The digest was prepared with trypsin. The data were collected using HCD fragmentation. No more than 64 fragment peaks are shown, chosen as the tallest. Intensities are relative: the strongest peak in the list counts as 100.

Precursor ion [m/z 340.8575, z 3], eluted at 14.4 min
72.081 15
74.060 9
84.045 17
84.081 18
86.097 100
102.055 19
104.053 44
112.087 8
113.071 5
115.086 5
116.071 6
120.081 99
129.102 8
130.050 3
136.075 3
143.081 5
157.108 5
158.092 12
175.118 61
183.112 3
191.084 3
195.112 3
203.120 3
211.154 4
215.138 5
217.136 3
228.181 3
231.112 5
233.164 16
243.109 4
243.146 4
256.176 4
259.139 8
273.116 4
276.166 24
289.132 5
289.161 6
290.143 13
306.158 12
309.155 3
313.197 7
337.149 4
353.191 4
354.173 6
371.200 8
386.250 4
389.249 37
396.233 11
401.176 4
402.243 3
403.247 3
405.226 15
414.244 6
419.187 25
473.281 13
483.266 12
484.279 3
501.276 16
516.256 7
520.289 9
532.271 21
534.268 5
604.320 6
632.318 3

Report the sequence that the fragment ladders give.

For the precursor at m/z 340.8575 in charge state 3+, the neutral mass is 1019.551 Da.

Reading from the C-terminal end, the y series starts at water plus a proton (19.018):
y1 175.118: +156.100 = R
y2 276.166: +101.048 = T
y3 389.249: +113.083 = L/I
y4 520.289: +131.040 = M
End of the y ladder to MH+: 500.27 = a stretch that the mass alone does not identify

In the b series, reading runs from the N-terminus and begins at a proton (1.007):
b2 256.176: +255.169 = possibly R + V
b3 313.197: +57.021 = G
b4 414.244: +101.047 = T
b5 501.276: +87.032 = S
b6 632.318: +131.042 = M
Subtract the last b ion from the whole peptide (MH+, less water): 370.23 = a stretch that the mass alone does not identify

Putting the steps together: <gap 255.169>GTSMLTR. This is not a full sequence. Mass does not tell L from I, so L stands for either.

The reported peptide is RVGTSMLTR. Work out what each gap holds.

Gap 255.169 -> RV (255.170)
The peptide's calculated mass is 1019.555 Da.

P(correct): 99%
Interpreted peaks:
175.118	y1 +R
276.166	y2 +T
389.249	y3 +L
520.289	y4 +M
256.176	b2 +RV
313.197	b3 +G
414.244	b4 +T
501.276	b5 +S
632.318	b6 +M
157.108	y1-H2O
158.092	y1-NH3
259.139	y2-NH3
120.081	b2-NH3++
396.233	b4-H2O
483.266	b5-H2O
228.181	a2
386.250	a4
473.281	a5
604.320	a6
215.138	LT internal
72.081	imm(V)
74.060	imm(T)
86.097	imm(L/I)
104.053	imm(M)
112.087	imm(R-NH3)